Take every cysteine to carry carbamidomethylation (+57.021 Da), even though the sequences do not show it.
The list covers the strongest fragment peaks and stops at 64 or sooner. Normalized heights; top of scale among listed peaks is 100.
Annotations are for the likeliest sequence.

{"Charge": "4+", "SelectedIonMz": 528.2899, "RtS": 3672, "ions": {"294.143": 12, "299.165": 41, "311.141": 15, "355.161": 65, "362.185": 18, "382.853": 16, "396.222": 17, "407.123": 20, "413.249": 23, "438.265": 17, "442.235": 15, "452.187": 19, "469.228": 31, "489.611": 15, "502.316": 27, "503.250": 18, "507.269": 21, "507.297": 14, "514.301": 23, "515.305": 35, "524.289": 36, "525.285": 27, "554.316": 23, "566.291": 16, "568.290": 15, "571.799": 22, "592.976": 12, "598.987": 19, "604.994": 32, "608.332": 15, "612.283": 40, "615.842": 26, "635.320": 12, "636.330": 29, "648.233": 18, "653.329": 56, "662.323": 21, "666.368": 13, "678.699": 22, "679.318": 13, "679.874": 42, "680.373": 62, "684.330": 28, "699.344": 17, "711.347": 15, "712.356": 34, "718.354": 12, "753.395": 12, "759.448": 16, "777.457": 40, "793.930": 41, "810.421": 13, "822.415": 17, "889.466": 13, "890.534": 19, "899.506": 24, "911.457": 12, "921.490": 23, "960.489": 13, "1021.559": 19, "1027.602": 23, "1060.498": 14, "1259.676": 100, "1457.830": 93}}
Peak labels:
438.265 y3 +YKK
777.457 y6 +EPL
890.534 y7 +I
1027.602 y8 +H
514.301 y8(2+)
1259.676 y10 +TM
679.874 y11(2+) +V
1457.830 y12 +V
793.930 y13(2+) +E
396.222 b4
524.289 b5 +Q
653.329 b6 +E
759.448 y6-H2O
635.320 b6-H2O
355.161 internal PQE
503.250 internal EPLY
680.373 y11(2+) 13C
Candidate: QAVPQEVVTMHIEPLYKK 99%
Chemical formula: C96H156N24O27S
Calculated mass: 2109.1292 Da
Intensity explained: 42%
Bond coverage: 9 of 17
Protein: PAS domain S-box-containing protein (SAMN05444388_105270, A0A1M7BGP5)
Position in protein: 123-140
Species: Flavobacterium johnsoniae
Order not fixed by the main ion series: Q1-P4, T9-M10, E13-L15, Y16-K18

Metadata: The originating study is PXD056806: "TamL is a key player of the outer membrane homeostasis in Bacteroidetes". Derived from Flavobacterium johnsoniae. The study asks what the TamA-like lipoprotein TamL does in the Bacteroidota Flavobacterium johnsoniae, using an IPTG-controlled TamL depletion strain. Cells were grown with IPTG (TamL expressed) or without it (TamL depleted), and outer membrane fractions and outer membrane vesicles were compared by label-free proteomics, with lipidomics and pull-downs as further analyses. Conditions of this sample: medium: CYE medium. Proteolysis: trypsin. Instrument of acquisition: timsTOF Pro.